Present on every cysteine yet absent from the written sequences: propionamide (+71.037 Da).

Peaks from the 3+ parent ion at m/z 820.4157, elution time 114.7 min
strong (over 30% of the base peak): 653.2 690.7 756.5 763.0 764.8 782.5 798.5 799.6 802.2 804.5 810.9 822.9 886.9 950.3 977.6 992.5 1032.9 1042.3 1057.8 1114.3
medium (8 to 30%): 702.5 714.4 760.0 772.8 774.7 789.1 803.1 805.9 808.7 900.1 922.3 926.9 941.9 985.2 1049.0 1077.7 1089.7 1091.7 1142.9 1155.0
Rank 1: M[Oxidation]GHVDSEVYLASPEVAAASAILGR
Match probability: 0.90
Formula: C106H171N29O36S
Error: +3.7 ppm
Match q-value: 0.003
From protein: 3-isopropylmalate dehydratase large subunit (leuC, A0A4P9C8D6)
Protein positions: 390-413
Species: Eubacterium maltosivorans
Measured neutral mass: 2458.225 Da
Order not fixed by the main ion series: M1-S12, E14-A17, S19-G23
Fragment matches: 653.2 = b12++; 886.9 = b17++; 922.3 = b18++; 1049.0 = b21-H2O++; 1057.8 = y11; 1142.9 = b23++

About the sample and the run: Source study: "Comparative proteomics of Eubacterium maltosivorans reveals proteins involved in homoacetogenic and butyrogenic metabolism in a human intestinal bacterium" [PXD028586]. Source organism: Eubacterium maltosivorans. Eubacterium maltosivorans, a human intestinal acetogen, was grown on lactate plus acetate, on H2/CO2, or on glucose to find proteins involved in lactate use and in the Wood-Ljungdahl pathway. Cell proteomes from each growth condition (three biological replicates each) were compared. Recorded for this sample: material: cells; time: late exponential phase. Enzymatic digestion was performed using trypsin. Mass spectrometer LTQ Orbitrap, fragmentation CID. The fragment scans are low resolution (about ±0.5 m/z).